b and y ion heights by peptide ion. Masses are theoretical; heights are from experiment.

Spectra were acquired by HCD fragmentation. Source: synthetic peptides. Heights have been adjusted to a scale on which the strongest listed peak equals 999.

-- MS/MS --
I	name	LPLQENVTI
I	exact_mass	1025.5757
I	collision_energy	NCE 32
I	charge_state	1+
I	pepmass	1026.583
Mass	height	label
211.144	915	b2
233.150	122	y2
324.228	400	b3
332.218	28	y3
452.287	898	b4
581.329	783	b5
695.372	999	b6
703.362	37	y6
794.441	618	b7
895.488	158	b8
913.499	154	y8

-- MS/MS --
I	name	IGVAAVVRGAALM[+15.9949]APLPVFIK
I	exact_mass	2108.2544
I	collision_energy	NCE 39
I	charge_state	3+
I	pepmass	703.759
Mass	height	label
147.113	384	y1
171.113	575	b2
260.197	273	y2
270.181	305	b3
341.218	103	b4
407.265	678	y3
412.255	95	b5
412.261	95	b9^2
447.780	24	b10^2
483.298	52	b11^2
506.334	34	y4
511.324	24	b6
603.386	999	y5
716.471	63	y6
766.493	29	b8
813.523	388	y7
849.510	27	y16^2
884.560	182	y8
885.029	46	y17^2
894.552	75	b10
920.547	52	y18^2
965.589	304	b11
998.592	26	y20^2
1031.596	69	y9
1078.673	125	b12
1225.708	22	b13
1393.798	54	b15

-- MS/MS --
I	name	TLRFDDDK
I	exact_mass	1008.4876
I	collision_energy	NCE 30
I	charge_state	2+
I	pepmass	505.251
Mass	height	label
147.113	347	y1
215.139	42	b2
262.140	811	y2
371.240	70	b3
377.167	129	y3
398.185	6	y6^2
454.727	15	y7^2
492.194	5	y4
518.309	17	b4
633.336	252	b5
639.262	34	y5
748.362	999	b6
795.363	48	y6
863.389	497	b7
908.447	6	y7

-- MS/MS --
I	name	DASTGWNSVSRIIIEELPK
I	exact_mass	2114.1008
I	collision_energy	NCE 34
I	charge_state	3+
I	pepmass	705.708
Mass	height	label
147.113	191	y1
187.071	395	b2
244.166	999	y2
274.103	122	b3
357.250	109	y3
375.151	12	b4
432.173	23	b5
486.292	60	y4
555.848	19	y9^2
581.268	10	b11^2
599.364	60	y10^2
615.335	53	y5
618.252	9	b6
648.898	49	y11^2
692.414	131	y12^2
728.419	96	y6
749.435	316	y13^2
841.503	40	y7
842.475	190	y14^2
870.986	440	y15^2
921.510	225	y16^2
965.026	182	y17^2

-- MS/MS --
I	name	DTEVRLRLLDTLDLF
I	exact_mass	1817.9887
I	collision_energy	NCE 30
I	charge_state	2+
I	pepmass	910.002
Mass	height	label
166.086	35	y1
217.082	17	b2
279.170	44	y2
346.124	19	b3
435.743	11	b7^2
445.193	19	b4
548.827	76	b9^2
601.294	20	b5
606.341	596	b10^2
656.865	27	b11^2
713.407	124	b12^2
737.443	194	y12^2
770.920	999	b13^2
827.462	83	b14^2
852.488	410	y14^2
870.479	18	b7
1218.709	16	y10

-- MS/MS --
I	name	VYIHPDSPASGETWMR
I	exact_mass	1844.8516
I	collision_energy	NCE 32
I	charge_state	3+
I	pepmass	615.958
Mass	height	label
175.119	263	y1
263.139	162	b2
297.147	57	y4^2
306.159	170	y2
363.184	14	b6^2
376.223	22	b3
406.701	85	b7^2
433.695	14	y7^2
455.227	80	b8^2
490.745	26	b9^2
492.239	306	y3
513.282	344	b4
517.740	84	y9^2
534.261	27	b10^2
593.286	633	y4
667.296	51	y12^2
722.329	223	y5
725.362	71	b6
735.825	40	y13^2
779.350	622	y6
792.367	34	y14^2
812.394	759	b7
866.383	999	y7
873.899	57	y15^2
909.446	15	b8
937.420	425	y8
980.484	151	b9
1034.472	83	y9
1067.516	30	b10
1121.504	45	y10
1124.537	27	b11
1236.531	18	y11
1253.580	22	b12
1333.584	135	y12